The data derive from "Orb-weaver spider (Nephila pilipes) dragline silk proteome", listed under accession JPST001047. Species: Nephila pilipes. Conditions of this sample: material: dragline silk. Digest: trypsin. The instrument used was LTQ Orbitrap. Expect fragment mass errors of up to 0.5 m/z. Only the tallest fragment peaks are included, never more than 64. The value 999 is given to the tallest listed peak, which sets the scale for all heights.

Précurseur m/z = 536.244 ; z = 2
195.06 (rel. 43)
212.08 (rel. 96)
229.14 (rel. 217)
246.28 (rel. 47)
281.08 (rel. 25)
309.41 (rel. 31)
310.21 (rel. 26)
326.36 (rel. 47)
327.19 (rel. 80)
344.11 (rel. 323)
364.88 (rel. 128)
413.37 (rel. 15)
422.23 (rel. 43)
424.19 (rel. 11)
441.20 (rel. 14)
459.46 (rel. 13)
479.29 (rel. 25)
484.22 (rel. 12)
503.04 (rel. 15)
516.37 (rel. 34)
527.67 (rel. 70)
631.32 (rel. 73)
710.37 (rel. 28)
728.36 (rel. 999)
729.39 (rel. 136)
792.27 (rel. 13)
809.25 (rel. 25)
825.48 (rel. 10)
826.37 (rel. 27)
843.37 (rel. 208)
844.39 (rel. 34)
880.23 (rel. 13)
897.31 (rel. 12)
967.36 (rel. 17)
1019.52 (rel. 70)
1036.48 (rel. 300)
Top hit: NNDPN(deam)GNVAR
Conf.: 0.98
PTMs: deamidation on N5
Protein match: Uncharacterized protein (NCL1_55217, A0A8X6NGN0)
Fragment matches: y2 246.28, y5 516.37, y6 631.32, y7 728.36, y7²⁺ 364.88, y8 843.37, y8²⁺ 422.23, y9²⁺ 479.29, b2 229.14, b3 344.11, b2-NH3 212.08, b4-NH3 424.19, b8-NH3 809.25, y3-H2O or b3-NH3 327.19, y7 isotope 729.39, y8 isotope 844.39